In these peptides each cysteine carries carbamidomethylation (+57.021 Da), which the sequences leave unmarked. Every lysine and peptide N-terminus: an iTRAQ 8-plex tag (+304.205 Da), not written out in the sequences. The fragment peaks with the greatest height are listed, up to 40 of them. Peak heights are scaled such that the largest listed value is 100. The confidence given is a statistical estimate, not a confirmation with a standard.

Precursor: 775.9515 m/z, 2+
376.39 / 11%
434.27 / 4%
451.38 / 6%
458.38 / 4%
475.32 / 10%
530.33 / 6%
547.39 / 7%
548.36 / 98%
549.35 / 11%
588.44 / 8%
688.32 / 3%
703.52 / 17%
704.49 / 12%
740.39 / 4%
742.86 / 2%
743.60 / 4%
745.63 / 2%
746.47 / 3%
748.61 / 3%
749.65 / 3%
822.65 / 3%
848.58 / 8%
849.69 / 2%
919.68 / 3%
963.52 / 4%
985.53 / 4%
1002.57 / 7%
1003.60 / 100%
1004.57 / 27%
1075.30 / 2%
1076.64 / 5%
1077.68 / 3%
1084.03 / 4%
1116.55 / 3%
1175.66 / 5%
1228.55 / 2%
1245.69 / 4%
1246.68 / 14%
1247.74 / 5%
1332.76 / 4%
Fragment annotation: 376.39 b1 | 434.27 y1-NH3 | 451.38 y1 | 458.38 b2-NH3 | 475.32 b2 | 548.36 y2 | 549.35 y2 iso1 | 588.44 b3 | 703.52 b4 | 848.58 y5 | 849.69 y5 iso1 | 963.52 y6 | 985.53 b7-H2O | 1003.60 b7 | 1004.57 b7 iso1 | 1076.64 y7 | 1077.68 y7 iso1 | 1175.66 y8
Potential peptides:
* AVLDANDPK | 99%
Monoisotopic mass: 1549.8925 Da; Error: -2.6 ppm; Share of listed intensity explained: 76%; Backbone bonds with an ion: 6 of 8; Protein: Sterol-4-alpha-carboxylate 3-dehydrogenase, decarboxylating (Nsdhl, Q5PPL3); Residues: 171-179; Neutral mass: 1549.888 Da; Order taken from the database: A5-D7

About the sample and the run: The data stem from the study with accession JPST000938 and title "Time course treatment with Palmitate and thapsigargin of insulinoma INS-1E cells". Sample species: Rattus rattus. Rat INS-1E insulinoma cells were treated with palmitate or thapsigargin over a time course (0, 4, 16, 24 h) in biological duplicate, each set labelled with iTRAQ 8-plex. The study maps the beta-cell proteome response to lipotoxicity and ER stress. The enzyme used for digestion was trypsin. The mass spectrometer used was LTQ Orbitrap Velos, with CID as the fragmentation method. Expect fragment mass errors of up to 0.5 m/z.